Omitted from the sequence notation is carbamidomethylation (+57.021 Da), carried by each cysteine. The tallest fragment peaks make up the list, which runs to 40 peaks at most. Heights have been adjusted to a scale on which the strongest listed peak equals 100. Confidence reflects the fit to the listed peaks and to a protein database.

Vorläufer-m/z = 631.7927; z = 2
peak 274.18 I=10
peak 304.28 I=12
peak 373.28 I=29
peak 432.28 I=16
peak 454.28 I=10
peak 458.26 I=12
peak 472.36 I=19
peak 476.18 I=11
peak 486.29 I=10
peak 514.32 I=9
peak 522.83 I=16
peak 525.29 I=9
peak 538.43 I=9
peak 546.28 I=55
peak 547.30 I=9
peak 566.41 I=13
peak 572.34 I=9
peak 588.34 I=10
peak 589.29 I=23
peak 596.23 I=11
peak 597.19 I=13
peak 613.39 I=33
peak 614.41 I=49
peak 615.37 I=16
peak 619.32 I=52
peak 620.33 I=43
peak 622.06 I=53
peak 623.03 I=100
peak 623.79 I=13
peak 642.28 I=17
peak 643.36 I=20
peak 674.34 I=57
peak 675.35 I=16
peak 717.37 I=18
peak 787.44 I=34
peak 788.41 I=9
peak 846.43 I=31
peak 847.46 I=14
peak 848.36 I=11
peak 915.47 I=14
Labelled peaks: y2 (304.28) | y3 (432.28) | y4 (546.28) | y5 (674.34) | y6 (787.44) | y7 (915.47) | y8^2 (522.83) | y9^2 (566.41) | b4 (476.18) | b5 (589.29) | b6 (717.37) | b5-17 (572.34) | b4-18 or y7^2 (458.26) | prec-18^2 (623.03) | y4+i (547.30) | y5+i (675.35) | y6+i (788.41)
Match: MSEQLQNQER - confident, 99%
PTMs: none | Calculated mass: 1261.5721 Da | Precursor error: -1.0 ppm | Explained intensity: 46%

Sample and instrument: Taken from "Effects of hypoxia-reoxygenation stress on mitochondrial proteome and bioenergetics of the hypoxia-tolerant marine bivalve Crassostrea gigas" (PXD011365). organism=Magallana gigas. The sample: material: gill mitochondria; extract: phosphoprotein-enriched mitochondrial proteins. The protein sample was treated with trypsin for digestion. The fragment scans are low resolution (about ±0.5 m/z).